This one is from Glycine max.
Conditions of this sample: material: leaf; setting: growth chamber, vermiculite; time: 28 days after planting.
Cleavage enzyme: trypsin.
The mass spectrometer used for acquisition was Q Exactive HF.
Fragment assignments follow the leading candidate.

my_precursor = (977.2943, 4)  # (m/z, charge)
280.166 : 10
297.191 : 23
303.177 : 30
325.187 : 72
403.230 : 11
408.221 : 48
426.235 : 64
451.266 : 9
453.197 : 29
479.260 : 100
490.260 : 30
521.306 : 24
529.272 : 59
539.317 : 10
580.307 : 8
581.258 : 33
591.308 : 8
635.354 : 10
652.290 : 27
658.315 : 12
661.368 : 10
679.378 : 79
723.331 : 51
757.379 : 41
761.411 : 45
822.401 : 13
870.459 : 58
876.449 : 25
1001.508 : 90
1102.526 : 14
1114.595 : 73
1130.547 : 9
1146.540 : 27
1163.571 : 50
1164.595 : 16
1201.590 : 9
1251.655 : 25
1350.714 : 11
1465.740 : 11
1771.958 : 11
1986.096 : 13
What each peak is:
1001.51	y8+
1114.60	y9+
325.19	int(PNI)
426.24	int(PNIT)
529.27	y4+
870.46	y7+
757.38	y6+
303.18	y2+
1251.66	y10+
658.32	y5+
1350.71	y11+
1465.74	y12+
1771.96	y15-NH3+
539.32	int(PNITI)
Potential peptides: {"FVPNITIGPLVVDALRPVTDLPLDVHLMIVEPEQR": 0.90}
Calculated monoisotopic mass: 3905.1489 Da; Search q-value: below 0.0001; Precursor neutral mass: 3905.148 Da; Residues whose order the peaks leave open: F1-L23, P32-E33, Q34-R35